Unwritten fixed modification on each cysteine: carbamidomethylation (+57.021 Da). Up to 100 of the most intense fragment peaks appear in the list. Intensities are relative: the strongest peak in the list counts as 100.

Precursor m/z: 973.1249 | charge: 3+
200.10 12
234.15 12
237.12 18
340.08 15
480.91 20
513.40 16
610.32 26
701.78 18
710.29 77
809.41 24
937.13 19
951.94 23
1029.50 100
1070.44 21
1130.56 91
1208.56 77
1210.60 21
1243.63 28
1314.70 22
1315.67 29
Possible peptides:
- QAIDSDNNQTGQM[+15.9949]LAALTGYAQGTFASK, 0.90
PTMs: oxidation on M13; Formula: C122H193N35O46S; Theoretical neutral mass: 2916.3560 Da; Precursor error: -1.1 ppm; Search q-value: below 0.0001; From protein: Electron transfer flavoprotein subunit beta (etfB, Q9HZP6); Residues: 118-145; Residues the ladder does not order: Q1-A2, I3-A16, G19-Y20, A21-Q22, G23-A26, S27-K28
Fragment assignments:
200.10: b2
234.15: y2
610.32: y6
809.41: y8
1029.50: y10
1070.44: b10-NH3
1130.56: y11
1243.63: y12

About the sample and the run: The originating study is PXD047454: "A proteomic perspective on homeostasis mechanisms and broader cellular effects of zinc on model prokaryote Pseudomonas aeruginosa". Sample origin: Pseudomonas aeruginosa PAO1. Sample details: material: cells; medium: M9 minimal medium; time: 16 h (mid-log phase). enzyme=trypsin. Note that the instrument was Q Exactive.